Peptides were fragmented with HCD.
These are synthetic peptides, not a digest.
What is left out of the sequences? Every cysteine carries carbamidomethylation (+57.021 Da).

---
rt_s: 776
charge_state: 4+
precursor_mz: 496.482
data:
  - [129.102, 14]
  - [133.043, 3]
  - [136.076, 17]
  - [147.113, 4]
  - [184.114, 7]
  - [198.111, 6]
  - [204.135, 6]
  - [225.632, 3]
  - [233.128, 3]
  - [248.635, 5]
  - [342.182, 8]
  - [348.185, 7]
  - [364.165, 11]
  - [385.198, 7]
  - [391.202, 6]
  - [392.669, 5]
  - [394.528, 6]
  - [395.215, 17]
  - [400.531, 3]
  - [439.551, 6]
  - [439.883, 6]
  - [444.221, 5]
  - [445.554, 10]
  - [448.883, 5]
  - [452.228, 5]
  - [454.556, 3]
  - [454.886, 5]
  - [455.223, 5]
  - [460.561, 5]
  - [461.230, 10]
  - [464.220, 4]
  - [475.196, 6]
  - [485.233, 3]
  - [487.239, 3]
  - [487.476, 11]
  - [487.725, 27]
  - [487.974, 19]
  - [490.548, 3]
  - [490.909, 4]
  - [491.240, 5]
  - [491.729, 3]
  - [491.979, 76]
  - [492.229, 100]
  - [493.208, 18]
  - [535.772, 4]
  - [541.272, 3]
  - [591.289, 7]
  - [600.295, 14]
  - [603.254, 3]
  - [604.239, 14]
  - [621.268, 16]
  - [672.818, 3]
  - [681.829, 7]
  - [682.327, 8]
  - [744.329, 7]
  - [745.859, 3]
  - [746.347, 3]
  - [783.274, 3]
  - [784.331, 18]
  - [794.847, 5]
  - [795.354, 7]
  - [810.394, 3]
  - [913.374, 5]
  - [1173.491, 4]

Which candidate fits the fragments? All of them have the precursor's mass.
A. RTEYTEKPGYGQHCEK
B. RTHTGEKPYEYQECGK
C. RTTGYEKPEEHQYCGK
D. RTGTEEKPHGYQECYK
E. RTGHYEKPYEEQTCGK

B, which is RTHTGEKPYEYQECGK.

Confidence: 99%
Peak labels: 492.23 p-NH3++++; 491.98 p-H2O++++; 493.21 y4; 784.33 y6; 395.22 b3; 136.08 imm Y; 621.27 y5; 129.10 y1-H2O; 604.24 y5-NH3; 600.30 b10++; 364.17 y3; 682.33 b6; 744.33 y12++; 681.83 b11++; 591.29 b10-H2O++; 795.35 y13++ 13C; 204.14 y2; 198.11 b3++; 475.20 y4-H2O; 455.22 b11+++ 13C; 248.64 b4++; 392.67 y6++; 454.89 b11+++; 794.85 y13++; 913.37 y7; 1173.49 y9; 147.11 y1; 535.77 b9++; 400.53 b10+++; 672.82 b11-H2O++; 603.25 y5-H2O; 745.86 b12++; 133.04 imm C(cam)